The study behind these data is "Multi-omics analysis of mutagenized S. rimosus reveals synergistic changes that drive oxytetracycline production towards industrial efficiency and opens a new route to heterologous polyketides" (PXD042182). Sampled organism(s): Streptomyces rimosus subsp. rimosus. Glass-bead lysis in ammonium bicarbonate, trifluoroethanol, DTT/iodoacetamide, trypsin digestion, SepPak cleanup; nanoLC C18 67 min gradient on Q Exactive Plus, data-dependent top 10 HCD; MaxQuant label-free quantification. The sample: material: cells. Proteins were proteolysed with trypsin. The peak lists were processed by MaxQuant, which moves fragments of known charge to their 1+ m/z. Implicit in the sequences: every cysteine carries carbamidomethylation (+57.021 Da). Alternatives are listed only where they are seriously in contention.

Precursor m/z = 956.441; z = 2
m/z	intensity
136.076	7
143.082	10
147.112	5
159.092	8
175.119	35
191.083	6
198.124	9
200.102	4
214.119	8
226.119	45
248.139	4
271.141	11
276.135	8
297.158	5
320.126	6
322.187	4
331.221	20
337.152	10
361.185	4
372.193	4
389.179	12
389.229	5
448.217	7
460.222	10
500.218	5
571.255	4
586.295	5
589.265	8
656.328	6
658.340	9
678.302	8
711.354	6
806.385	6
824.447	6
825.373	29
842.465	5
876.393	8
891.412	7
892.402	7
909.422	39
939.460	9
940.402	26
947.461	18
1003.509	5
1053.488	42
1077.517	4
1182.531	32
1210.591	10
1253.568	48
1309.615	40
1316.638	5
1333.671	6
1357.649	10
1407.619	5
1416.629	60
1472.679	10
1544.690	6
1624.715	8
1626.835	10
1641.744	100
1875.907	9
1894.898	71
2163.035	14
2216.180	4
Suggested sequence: AAQPQYAELDFTESADR [99%]
PTMs: none
Chemical formula: C82H122N22O31
Explained intensity: 54%
Bonds covered: 13 of 16
Neutral mass: 1910.867 Da
Residues the ladder does not order: T12-E13, A15-D16
Explained peaks: {"y14": 1641.744, "y12": 1416.629, "y11": 1253.568, "int. QP": 226.119, "y9": 1053.488, "y1": 175.119, "y10": 1182.531, "y7": 825.373, "y8": 940.402, "b3": 271.141, "int. PQYA": 460.222, "b2": 143.082, "int. QP-CO": 198.124, "y15-H2O++": 876.393, "int. PQYAE": 589.265, "y6": 678.302, "y14-NH3": 1624.715, "y4": 448.217, "immonium Y": 136.076, "y13": 1544.690, "int. AQP": 297.158, "int. AQ": 200.102, "y3": 361.185}